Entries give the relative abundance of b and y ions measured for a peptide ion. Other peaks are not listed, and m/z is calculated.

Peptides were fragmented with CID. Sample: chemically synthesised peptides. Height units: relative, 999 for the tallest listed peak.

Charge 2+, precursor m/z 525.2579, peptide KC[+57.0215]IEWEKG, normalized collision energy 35
204.134,242 y2
289.133,45 b2
333.177,61 y3
381.195,15 y6²⁺
402.217,106 b3
423.694,121 b6²⁺
461.210,121 y7²⁺
487.742,91 b7²⁺
519.256,348 y4
531.260,61 b4
648.299,151 y5
717.339,227 b5
761.383,288 y6
846.381,923 b6
921.413,999 y7

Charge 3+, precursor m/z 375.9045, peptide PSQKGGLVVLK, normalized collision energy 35
130.602,60 y2²⁺
147.113,90 y1
185.092,40 b2
260.197,50 y2
286.213,20 y5²⁺
313.151,20 b3
334.690,20 b7²⁺
343.234,20 y7²⁺
359.265,100 y3
384.224,50 b8²⁺
407.281,40 y8²⁺
433.758,150 b9²⁺
441.246,130 b4
458.334,130 y4
471.311,40 y9²⁺
490.300,50 b10²⁺
514.827,999 y10²⁺
571.418,20 y5
628.439,20 y6
668.373,20 b7
685.461,90 y7
767.441,50 b8
813.556,30 y8
866.509,40 b9

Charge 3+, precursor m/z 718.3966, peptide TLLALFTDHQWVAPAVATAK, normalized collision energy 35
215.139,60 b2
328.223,70 b3
329.200,110 y7²⁺
364.719,60 y8²⁺
390.235,20 y4
399.260,100 b4
489.303,20 y5
512.344,80 b5
560.340,40 y6
571.322,40 y11²⁺
639.851,50 y12²⁺
657.393,549 y7
659.413,100 b6
663.846,430 b11²⁺
697.365,150 y13²⁺
728.430,470 y8
747.889,190 y14²⁺
748.898,260 b13²⁺
760.460,20 b7
821.423,519 y15²⁺
827.499,280 y9
875.487,20 b8
877.965,440 y16²⁺
882.478,20 b16²⁺
913.483,529 y17²⁺
917.996,20 b17²⁺
968.520,10 b18²⁺
970.025,999 y18²⁺
1012.546,20 b9
1013.578,40 y10
1140.605,80 b10
1141.636,40 y11
1326.684,40 b11
1425.753,30 b12
1496.790,30 b13